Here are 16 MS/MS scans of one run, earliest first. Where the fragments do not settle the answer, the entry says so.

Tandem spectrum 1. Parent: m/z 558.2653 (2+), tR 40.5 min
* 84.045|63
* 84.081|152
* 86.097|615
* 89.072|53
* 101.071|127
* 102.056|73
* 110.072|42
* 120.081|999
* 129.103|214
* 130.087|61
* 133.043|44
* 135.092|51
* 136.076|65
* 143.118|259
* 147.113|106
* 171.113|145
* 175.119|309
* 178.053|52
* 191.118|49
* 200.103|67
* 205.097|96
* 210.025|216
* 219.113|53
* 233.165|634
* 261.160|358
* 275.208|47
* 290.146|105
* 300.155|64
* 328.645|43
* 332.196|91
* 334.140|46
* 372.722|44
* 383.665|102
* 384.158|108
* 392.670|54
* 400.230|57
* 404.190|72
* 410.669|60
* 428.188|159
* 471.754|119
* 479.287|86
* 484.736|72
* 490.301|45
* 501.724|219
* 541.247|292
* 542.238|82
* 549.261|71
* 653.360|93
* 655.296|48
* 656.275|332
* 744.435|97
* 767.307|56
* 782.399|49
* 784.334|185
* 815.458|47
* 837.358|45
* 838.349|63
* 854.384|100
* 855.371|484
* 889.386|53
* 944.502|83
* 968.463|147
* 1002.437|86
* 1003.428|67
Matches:
* LFAQN[Deamidated]HNDR: 0.98
What each peak is: 84.05 [immonium Q-NH3] | 86.10 [immonium L/I] | 101.07 [immonium Q] | 110.07 [immonium H] | 120.08 [immonium F] | 175.12 [y1] | 191.12 [internal FA-CO] | 200.10 [internal AQ] | 219.11 [internal FA] | 233.17 [a2] | 261.16 [b2] | 290.15 [y2] | 328.65 [y5 2+] | 332.20 [b3] | 383.67 [y6-H2O 2+] | 384.16 [y6-NH3 2+] | 392.67 [y6 2+] | 404.19 [y3] | 428.19 [y7 2+] | 501.72 [y8 2+] | 541.25 [y4] | 549.26 [precursor-H2O 2+] | 656.28 [y5] | 767.31 [y6-NH3] | 784.33 [y6] | 837.36 [y7-H2O] | 838.35 [y7-NH3] | 855.37 [y7] | 1002.44 [y8]

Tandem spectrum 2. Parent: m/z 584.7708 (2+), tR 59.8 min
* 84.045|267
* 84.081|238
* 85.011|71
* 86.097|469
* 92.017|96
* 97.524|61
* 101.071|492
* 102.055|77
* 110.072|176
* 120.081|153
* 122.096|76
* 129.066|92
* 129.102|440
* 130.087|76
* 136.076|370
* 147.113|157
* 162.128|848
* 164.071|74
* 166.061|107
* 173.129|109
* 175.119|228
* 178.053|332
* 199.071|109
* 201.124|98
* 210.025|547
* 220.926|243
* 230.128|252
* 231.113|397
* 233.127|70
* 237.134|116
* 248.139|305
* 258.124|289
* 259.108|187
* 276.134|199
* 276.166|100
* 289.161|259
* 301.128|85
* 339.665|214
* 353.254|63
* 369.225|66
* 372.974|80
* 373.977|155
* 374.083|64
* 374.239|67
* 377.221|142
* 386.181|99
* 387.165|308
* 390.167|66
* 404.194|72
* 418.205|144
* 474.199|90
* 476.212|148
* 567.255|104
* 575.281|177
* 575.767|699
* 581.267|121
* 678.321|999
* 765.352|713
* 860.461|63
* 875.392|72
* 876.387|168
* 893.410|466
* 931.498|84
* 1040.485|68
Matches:
* QFQSPYEGGR: 0.99
What each peak is: 84.05 [immonium E-H2O] | 101.07 [a1] | 102.06 [immonium E] | 120.08 [immonium F] | 136.08 [immonium Y] | 175.12 [y1] | 248.14 [a2] | 258.12 [b2-H2O] | 259.11 [b2-NH3] | 276.13 [b2] | 289.16 [y3] | 339.67 [y6 2+] | 386.18 [b3-H2O] | 387.17 [b3-NH3] | 390.17 [internal PYE] | 404.19 [b3] | 418.21 [y4] | 474.20 [b4-NH3] | 476.21 [internal QSPY] | 575.77 [precursor-H2O 2+] | 581.27 [y5] | 678.32 [y6] | 765.35 [y7] | 875.39 [y8-H2O] | 876.39 [y8-NH3] | 893.41 [y8] | 1040.49 [y9]

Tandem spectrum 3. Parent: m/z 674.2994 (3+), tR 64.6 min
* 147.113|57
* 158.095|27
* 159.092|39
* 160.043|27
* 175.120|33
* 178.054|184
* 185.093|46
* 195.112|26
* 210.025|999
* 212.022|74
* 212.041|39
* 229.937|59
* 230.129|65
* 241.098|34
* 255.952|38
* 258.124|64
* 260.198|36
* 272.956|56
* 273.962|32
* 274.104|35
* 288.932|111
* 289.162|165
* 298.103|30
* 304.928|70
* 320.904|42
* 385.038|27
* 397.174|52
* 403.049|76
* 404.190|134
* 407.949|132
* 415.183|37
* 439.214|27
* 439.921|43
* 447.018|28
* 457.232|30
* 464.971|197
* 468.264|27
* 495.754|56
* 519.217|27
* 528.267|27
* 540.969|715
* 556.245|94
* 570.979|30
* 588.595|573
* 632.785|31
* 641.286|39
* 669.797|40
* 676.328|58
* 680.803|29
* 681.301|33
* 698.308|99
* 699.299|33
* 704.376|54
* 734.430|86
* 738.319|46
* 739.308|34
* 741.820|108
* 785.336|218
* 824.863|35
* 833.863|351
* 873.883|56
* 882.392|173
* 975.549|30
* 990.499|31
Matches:
* WAPPSSGGGGASGGGYRN[Deamidated]DGGR: 0.98
What each peak is: 158.10 [y1-NH3] | 159.09 [immonium W] | 175.12 [y1] | 230.13 [a2] | 258.12 [b2] | 289.16 [y3] | 404.19 [y4] | 519.22 [y5] | 556.25 [y19 3+] | 588.60 [y20 3+] | 641.29 [y14 2+] | 669.80 [y15 2+] | 698.31 [y16 2+] | 741.82 [y17 2+] | 785.34 [y18 2+] | 824.86 [y19-H2O 2+] | 833.86 [y19 2+] | 873.88 [y20-NH3 2+] | 882.39 [y20 2+]

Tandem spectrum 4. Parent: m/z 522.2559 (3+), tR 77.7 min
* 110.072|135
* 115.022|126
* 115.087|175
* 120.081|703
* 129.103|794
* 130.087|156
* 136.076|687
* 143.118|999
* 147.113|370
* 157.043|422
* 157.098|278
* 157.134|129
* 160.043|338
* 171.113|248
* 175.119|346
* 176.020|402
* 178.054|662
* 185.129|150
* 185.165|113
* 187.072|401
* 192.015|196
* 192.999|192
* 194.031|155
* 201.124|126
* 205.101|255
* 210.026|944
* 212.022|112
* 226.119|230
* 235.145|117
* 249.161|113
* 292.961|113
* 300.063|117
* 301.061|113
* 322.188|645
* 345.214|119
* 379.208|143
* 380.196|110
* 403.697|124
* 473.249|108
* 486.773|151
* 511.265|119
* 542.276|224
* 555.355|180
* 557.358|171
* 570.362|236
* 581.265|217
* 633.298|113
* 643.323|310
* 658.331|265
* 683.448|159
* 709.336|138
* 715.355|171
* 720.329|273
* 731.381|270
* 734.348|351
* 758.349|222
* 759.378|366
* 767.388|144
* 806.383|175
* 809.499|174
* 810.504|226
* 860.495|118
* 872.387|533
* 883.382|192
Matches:
* GERPAFTPQSGN[Deamidated]FR: 0.98
What each peak is: 120.08 [immonium F] | 175.12 [y1] | 187.07 [b2] | 322.19 [y2] | 380.20 [b7 2+] | 403.70 [y7 2+] | 511.27 [b5] | 581.27 [y5] | 658.33 [b6] | 709.34 [y6] | 731.38 [a7] | 759.38 [b7] | 806.38 [y7]

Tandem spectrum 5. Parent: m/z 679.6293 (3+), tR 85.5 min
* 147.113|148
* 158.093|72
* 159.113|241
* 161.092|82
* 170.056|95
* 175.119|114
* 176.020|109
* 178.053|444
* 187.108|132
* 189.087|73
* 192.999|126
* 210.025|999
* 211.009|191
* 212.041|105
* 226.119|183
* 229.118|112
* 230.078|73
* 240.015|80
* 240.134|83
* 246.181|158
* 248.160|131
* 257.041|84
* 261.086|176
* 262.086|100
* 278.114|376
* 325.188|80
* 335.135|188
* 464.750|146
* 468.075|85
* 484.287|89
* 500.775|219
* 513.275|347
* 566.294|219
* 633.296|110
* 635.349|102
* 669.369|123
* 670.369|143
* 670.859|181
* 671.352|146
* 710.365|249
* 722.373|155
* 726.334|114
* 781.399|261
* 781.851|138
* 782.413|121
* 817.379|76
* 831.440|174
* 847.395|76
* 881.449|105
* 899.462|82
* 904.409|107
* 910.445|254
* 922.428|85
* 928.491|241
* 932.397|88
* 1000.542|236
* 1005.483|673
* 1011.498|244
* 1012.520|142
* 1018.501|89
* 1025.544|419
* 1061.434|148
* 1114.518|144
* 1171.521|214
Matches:
* GGN[Deamidated]GGNQWDDLADHDHVTK: 0.80
* other: 0.20
What each peak is: 147.11 [y1] | 230.08 [b3] | 248.16 [y2] | 484.29 [y4] | 633.30 [y11 2+] | 726.33 [y12 2+] | 781.85 [y13-NH3 2+] | 847.40 [y14 2+] | 904.41 [y16 2+] | 922.43 [y8] | 1018.50 [y9-NH3]

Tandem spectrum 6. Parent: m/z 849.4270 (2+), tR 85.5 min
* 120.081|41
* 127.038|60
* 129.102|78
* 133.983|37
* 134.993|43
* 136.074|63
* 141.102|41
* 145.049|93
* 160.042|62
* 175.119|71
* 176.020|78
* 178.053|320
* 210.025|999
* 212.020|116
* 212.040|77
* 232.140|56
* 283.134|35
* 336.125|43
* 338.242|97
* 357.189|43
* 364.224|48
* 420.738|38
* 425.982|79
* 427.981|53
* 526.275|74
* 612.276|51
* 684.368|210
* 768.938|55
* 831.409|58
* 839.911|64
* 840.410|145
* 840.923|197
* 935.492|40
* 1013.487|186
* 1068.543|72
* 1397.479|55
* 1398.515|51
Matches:
* RAEVIDMGPVPGNEGR via the M+1 peak: 0.90
What each peak is: 175.12 [y1] | 232.14 [y2] | 357.19 [b3] | 612.28 [y6-NH3] | 684.37 [b6] | 839.91 [precursor-H2O 2+] | 840.41 [precursor-NH3 2+] | 1013.49 [y10] | 1068.54 [b10]

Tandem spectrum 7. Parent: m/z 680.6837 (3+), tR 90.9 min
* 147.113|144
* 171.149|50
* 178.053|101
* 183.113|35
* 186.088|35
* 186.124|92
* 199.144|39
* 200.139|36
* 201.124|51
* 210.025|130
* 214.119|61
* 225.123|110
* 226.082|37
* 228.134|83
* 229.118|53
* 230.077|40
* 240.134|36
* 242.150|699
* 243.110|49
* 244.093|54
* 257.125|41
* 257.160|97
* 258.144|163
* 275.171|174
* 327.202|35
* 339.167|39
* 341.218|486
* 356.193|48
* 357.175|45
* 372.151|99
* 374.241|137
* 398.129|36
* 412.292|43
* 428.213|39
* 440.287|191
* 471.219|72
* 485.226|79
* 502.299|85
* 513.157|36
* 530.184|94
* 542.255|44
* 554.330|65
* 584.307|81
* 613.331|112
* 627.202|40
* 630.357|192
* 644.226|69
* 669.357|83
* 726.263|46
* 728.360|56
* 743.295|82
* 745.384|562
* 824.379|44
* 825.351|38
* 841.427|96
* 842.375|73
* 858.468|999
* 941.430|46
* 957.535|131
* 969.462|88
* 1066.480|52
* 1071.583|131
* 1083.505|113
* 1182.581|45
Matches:
* IQVVNDN[Deamidated]GQNVLDQQVQK: 0.95
What each peak is: 147.11 [y1] | 171.15 [internal VV-CO] | 186.09 [internal GQ] | 186.12 [internal VN-CO] | 199.14 [internal VV] | 200.14 [internal QV-CO] | 201.12 [internal LD-CO] | 214.12 [internal VN] | 225.12 [b2-NH3] | 228.13 [internal QV] | 229.12 [internal LD] | 230.08 [internal ND] | 242.15 [b2] | 243.11 [internal QN] | 244.09 [internal DQ] | 257.13 [internal QQ] | 257.16 [y2-H2O] | 258.14 [y2-NH3] | 275.17 [y2] | 327.20 [internal QVV] | 341.22 [b3] | 356.19 [internal QQV] | 357.18 [internal LDQ] | 372.15 [internal DQQ] | 374.24 [y3] | 412.29 [a4] | 428.21 [internal VVND] | 440.29 [b4] | 471.22 [internal DQQV] | 502.30 [y4] | 554.33 [b5] | 613.33 [y5-NH3] | 630.36 [y5] | 669.36 [b6] | 728.36 [y6-NH3] | 745.38 [y6] | 824.38 [b8-NH3] | 858.47 [y7] | 957.54 [y8] | 969.46 [b9] | 1066.48 [b10-NH3] | 1071.58 [y9] | 1083.51 [b10] | 1182.58 [b11]

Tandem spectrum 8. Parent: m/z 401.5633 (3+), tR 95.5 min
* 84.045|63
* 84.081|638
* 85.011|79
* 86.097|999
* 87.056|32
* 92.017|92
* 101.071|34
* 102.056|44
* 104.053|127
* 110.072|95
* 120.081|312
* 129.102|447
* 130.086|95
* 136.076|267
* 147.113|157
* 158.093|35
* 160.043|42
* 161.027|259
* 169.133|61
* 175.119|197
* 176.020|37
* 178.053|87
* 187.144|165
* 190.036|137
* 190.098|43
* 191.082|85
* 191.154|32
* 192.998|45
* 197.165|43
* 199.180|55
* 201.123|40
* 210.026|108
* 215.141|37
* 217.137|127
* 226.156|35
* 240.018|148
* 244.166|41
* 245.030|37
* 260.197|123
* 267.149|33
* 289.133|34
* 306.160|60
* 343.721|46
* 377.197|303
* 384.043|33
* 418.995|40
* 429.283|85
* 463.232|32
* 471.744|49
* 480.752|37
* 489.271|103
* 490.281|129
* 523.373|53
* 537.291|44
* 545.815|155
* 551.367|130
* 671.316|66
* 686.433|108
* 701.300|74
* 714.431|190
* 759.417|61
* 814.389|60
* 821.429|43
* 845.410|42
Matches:
* KLSNPMRDIK via the M+1 peak: 0.80
* other: 0.20
What each peak is: 84.08 [immonium K-NH3] | 86.10 [immonium L/I] | 87.06 [immonium N] | 104.05 [immonium M] | 129.10 [y1-H2O] | 130.09 [y1-NH3] | 147.11 [y1] | 260.20 [y2] | 463.23 [b8-NH3 2+] | 471.74 [b8 2+] | 480.75 [y8 2+] | 537.29 [y9 2+] | 759.42 [y6]

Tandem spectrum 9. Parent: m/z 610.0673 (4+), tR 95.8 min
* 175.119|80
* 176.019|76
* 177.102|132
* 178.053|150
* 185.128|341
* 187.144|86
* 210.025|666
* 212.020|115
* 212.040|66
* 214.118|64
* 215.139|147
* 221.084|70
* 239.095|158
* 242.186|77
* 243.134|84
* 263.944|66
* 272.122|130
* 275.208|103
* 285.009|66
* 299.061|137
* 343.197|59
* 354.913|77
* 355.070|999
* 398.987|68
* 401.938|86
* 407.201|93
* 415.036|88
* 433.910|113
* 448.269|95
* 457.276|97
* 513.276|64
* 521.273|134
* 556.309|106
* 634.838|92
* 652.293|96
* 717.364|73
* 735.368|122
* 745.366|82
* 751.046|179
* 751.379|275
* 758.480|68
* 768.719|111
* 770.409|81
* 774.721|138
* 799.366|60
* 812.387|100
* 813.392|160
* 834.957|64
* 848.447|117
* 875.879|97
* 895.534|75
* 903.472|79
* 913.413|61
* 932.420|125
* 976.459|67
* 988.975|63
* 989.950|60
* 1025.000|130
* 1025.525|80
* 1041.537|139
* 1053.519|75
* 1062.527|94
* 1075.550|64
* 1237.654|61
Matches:
* LATTDEHKEAVESEHQEILKK via the M+2 peak: 0.90
What each peak is: 185.13 [b2] | 275.21 [y2] | 448.27 [y7 2+] | 556.31 [y9 2+] | 717.36 [y18 3+] | 751.05 [y19 3+] | 751.38 [y19 3+ isotope] | 758.48 [y6] | 770.41 [y13 2+] | 774.72 [y20 3+] | 895.53 [y7] | 1025.00 [y17 2+] | 1075.55 [y18 2+]

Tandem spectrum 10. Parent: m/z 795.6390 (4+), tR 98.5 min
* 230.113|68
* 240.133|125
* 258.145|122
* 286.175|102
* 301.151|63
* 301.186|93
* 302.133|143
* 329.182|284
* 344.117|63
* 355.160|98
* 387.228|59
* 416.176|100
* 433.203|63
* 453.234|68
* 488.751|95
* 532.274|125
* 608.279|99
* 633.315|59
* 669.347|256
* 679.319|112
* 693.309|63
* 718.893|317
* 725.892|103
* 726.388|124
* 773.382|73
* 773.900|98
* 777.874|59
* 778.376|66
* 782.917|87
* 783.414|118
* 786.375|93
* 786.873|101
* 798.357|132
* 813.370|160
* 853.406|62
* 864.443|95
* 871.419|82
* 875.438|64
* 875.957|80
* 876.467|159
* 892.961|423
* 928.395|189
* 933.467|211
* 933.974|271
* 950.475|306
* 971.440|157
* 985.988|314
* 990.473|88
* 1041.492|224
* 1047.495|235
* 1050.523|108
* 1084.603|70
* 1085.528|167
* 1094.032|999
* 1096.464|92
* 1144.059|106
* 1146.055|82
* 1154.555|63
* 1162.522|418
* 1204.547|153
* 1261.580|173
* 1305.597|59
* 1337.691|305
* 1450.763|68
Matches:
* ATTEQSGPVGGDNVDSNVLPYC[Carbamidomethyl]SINKAEKK via the M+1 peak: 0.60
* other: 0.40
What each peak is: 387.23 [y3-NH3] | 669.35 [y11 2+] | 725.89 [y12 2+] | 726.39 [y12 2+ isotope] | 853.41 [b9-H2O] | 871.42 [b9] | 875.96 [y15 2+] | 933.47 [y16 2+] | 933.97 [y16 2+ isotope] | 1146.06 [y21-NH3 2+] | 1154.56 [y21 2+] | 1337.69 [y11] | 1450.76 [y12]

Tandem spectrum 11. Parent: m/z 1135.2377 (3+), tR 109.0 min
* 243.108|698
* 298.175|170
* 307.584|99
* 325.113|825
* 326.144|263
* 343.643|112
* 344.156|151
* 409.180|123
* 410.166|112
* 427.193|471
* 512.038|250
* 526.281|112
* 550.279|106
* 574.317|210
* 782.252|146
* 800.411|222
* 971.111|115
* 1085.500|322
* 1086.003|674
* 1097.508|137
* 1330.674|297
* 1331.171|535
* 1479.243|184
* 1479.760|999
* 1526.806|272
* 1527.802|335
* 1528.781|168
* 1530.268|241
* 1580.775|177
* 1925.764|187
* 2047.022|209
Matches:
* NQTTPVTPVEAAFSTETTPVTAEKTPEPTQTK via the M+2 peak: 0.60
* other: 0.40
What each peak is: 243.11 [b2] | 298.18 [internal TPV] | 326.14 [b3-H2O] | 344.16 [b3] | 427.19 [b4-H2O] | 574.32 [y5] | 800.41 [y7] | 1330.67 [y12] | 1479.24 [y28 2+] | 1526.81 [y14] | 1527.80 [y14 isotope]

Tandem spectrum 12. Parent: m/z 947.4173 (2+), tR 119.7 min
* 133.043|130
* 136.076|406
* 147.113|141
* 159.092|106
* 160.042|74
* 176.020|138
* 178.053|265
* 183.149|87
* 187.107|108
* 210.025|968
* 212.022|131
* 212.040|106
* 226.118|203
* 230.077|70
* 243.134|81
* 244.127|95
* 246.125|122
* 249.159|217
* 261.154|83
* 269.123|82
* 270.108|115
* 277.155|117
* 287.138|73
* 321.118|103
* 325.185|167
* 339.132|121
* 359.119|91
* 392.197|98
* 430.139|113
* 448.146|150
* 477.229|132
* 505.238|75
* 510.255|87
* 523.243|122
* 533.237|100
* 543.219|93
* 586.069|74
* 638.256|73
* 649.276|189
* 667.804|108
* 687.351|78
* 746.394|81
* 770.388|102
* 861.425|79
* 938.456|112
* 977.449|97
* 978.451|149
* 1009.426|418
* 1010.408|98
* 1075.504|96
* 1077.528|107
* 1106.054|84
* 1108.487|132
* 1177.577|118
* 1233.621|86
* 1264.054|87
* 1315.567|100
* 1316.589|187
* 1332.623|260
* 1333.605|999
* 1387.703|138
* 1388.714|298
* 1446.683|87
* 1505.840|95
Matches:
* EGTC[Carbamidomethyl]LPQVGQWN[Deamidated]MMNK: 0.98
What each peak is: 133.04 [immonium C(cam)] | 147.11 [y1] | 159.09 [immonium W] | 244.13 [y2-NH3] | 261.15 [y2] | 270.11 [b3-H2O] | 325.19 [internal PQV] | 392.20 [y3] | 430.14 [b4-H2O] | 448.15 [b4] | 523.24 [y4] | 543.22 [b5-H2O] | 638.26 [y5] | 1009.43 [y8] | 1108.49 [y9] | 1316.59 [y11-NH3] | 1333.61 [y11] | 1446.68 [y12]

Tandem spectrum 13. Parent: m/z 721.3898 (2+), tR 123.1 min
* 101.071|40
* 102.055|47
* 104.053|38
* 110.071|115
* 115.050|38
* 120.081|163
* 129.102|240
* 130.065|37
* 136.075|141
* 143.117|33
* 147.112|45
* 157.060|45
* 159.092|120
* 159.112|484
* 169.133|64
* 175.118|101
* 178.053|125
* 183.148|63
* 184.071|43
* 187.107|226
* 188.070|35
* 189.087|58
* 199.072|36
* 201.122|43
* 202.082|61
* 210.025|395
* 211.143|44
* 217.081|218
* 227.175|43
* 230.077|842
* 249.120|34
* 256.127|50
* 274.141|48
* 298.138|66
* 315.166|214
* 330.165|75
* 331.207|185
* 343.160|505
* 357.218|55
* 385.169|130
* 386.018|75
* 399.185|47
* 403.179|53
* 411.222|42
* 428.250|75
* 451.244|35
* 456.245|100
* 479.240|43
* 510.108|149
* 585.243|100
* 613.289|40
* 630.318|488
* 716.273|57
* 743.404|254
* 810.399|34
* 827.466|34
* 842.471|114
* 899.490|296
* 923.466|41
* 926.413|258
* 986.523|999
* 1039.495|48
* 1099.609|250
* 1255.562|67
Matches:
* NN[Deamidated]LISGVIPSDVGR: 0.80
* N[Deamidated]NLISGVIPSDVGR: 0.15
Localization is not certain.
What each peak is, taking the likeliest candidate: 175.12 [y1] | 183.15 [internal IP-CO] | 201.12 [internal IS] | 202.08 [a2] | 211.14 [internal IP] | 227.18 [internal LI] | 230.08 [b2] | 315.17 [a3] | 331.21 [y3] | 343.16 [b3] | 399.19 [internal PSDV] | 428.25 [a4] | 456.25 [b4] | 613.29 [y6-NH3] | 630.32 [y6] | 743.40 [y7] | 842.47 [y8] | 899.49 [y9] | 986.52 [y10] | 1099.61 [y11]

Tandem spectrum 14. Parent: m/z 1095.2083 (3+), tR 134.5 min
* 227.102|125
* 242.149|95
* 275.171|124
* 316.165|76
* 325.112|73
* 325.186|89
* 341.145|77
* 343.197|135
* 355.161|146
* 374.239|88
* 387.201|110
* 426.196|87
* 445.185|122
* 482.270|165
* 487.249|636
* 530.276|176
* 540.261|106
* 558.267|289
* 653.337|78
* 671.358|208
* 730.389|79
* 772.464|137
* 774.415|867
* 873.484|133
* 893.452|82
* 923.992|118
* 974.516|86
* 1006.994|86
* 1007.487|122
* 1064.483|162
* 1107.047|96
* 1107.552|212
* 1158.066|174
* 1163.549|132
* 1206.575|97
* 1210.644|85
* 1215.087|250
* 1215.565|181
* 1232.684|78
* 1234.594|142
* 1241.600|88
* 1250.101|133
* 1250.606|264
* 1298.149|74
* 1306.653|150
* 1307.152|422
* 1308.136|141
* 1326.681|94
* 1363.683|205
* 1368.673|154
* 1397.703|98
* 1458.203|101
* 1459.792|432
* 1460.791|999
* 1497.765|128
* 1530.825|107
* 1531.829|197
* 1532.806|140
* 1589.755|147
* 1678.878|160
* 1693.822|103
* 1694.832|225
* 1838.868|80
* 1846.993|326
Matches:
* LAGGAGMILAN[Deamidated]TAESGEELTADSHLVPATMVGAK: 0.65
* other: 0.35
What each peak is: 242.15 [b3] | 275.17 [y3] | 374.24 [y4] | 530.28 [a7] | 540.26 [b7-H2O] | 558.27 [b7] | 653.34 [b8-H2O] | 671.36 [b8] | 774.42 [y8] | 873.48 [y9] | 1006.99 [y20 2+] | 1007.49 [y20 2+ isotope] | 1107.05 [y22 2+] | 1107.55 [y22 2+ isotope] | 1206.58 [y24-NH3 2+] | 1210.64 [y12] | 1215.09 [y24 2+] | 1241.60 [y25-H2O 2+] | 1250.61 [y25 2+] | 1298.15 [y26-H2O 2+] | 1307.15 [y26 2+] | 1363.68 [y27 2+] | 1497.77 [y15]

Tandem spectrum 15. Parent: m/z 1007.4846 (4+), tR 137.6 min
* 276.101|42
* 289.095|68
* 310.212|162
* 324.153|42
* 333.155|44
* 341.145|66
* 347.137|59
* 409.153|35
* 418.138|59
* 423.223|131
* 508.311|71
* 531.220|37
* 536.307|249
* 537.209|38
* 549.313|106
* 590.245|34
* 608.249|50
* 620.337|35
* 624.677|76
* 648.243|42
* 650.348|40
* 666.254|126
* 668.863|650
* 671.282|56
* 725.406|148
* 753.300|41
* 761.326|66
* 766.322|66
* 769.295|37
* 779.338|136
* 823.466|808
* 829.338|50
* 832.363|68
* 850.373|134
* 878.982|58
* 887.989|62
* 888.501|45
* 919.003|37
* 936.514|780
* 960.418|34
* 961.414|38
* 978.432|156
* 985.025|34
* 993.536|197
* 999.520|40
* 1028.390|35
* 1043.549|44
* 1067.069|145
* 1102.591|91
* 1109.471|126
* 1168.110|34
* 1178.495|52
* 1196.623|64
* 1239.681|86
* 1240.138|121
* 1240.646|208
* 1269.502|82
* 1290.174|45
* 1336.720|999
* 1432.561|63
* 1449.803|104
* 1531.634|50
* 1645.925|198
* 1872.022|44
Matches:
* TFC[Carbamidomethyl]QELAQMC[Carbamidomethyl]YVSGM[Oxidation]AFNPEPVLPPVSARPEQVEK via the M+1 peak: 0.95
What each peak is: 276.10 [internal GM[Oxidation]A] | 289.10 [internal C[Carbamidomethyl]Q] | 310.21 [internal PVL] | 324.15 [internal PEP] | 333.16 [internal AFN] | 341.15 [internal NPE] | 409.15 [b3] | 418.14 [internal C[Carbamidomethyl]QE] | 423.22 [internal PEPV] | 531.22 [internal C[Carbamidomethyl]QEL] | 536.31 [internal PEPVL] | 537.21 [b4] | 549.31 [y15 3+] | 620.34 [y11 2+] | 624.68 [y17 3+] | 648.24 [b5-H2O] | 666.25 [b5] | 668.86 [y12 2+] | 725.41 [y13 2+] | 761.33 [b6-H2O] | 779.34 [b6] | 823.47 [y15 2+] | 832.36 [b7-H2O] | 850.37 [b7] | 878.98 [y16-H2O 2+] | 887.99 [y16 2+] | 936.51 [y17 2+] | 960.42 [b8-H2O] | 961.41 [b8-NH3] | 978.43 [b8] | 985.03 [y18-NH3 2+] | 993.54 [y18 2+] | 1043.55 [y9] | 1067.07 [y19 2+] | 1102.59 [y20 2+] | 1109.47 [b9] | 1269.50 [b10] | 1336.72 [y12] | 1432.56 [b11] | 1449.80 [y13] | 1531.63 [b12] | 1645.93 [y15] | 1872.02 [y17]

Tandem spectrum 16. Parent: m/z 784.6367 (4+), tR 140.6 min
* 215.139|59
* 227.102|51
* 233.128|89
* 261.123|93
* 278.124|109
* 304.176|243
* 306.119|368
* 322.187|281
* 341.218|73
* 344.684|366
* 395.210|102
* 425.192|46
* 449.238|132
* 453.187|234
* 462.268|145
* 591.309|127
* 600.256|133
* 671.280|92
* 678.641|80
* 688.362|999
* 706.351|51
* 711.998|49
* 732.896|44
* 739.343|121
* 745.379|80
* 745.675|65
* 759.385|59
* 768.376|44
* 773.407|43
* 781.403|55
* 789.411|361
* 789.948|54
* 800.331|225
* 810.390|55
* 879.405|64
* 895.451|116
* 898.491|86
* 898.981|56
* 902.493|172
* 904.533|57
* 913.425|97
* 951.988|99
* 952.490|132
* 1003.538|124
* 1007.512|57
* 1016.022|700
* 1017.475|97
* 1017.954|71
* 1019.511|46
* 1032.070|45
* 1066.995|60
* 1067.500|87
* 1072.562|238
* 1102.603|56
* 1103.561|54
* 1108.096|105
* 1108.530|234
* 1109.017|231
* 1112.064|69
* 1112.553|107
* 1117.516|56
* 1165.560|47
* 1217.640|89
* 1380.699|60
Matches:
* AN[Ammonia-loss]HFFAELPDKDLHHYDVTITPEVTSR: 0.70
* other: 0.30
What each peak is: 215.14 [internal TI] | 227.10 [b4 2+] | 278.12 [a3] | 306.12 [b3] | 344.68 [y6 2+] | 395.21 [y7 2+] | 425.19 [a4] | 453.19 [b4] | 462.27 [y4] | 591.31 [y5] | 600.26 [b5] | 678.64 [b17 3+] | 688.36 [y6] | 706.35 [internal PDKDLH] | 759.39 [y13 2+] | 789.41 [y7] | 800.33 [b7] | 902.49 [y8] | 913.43 [b8] | 1003.54 [y9] | 1017.48 [b17 2+] | 1067.00 [b18 2+] | 1067.50 [b18 2+ isotope] | 1102.60 [y10] | 1108.53 [b19-H2O 2+] | 1109.02 [b19-NH3 2+] | 1112.06 [y19 2+] | 1117.52 [b19 2+] | 1165.56 [b20-NH3 2+] | 1217.64 [y11] | 1380.70 [y12]

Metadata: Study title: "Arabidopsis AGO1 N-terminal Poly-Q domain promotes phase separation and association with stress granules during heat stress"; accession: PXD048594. The sample was prepared from Arabidopsis thaliana. GFP-AGO1 was immunoprecipitated from Arabidopsis seedlings after 1 h heat stress at 37°C and its interacting proteins were identified by mass spectrometry. Enrichment was measured against Col-0 and GFP-only control IPs. The sample: material: seedlings, GFP immunoprecipitate. Proteolysis was carried out with trypsin. The experiment used Q Exactive Plus as its mass spectrometer.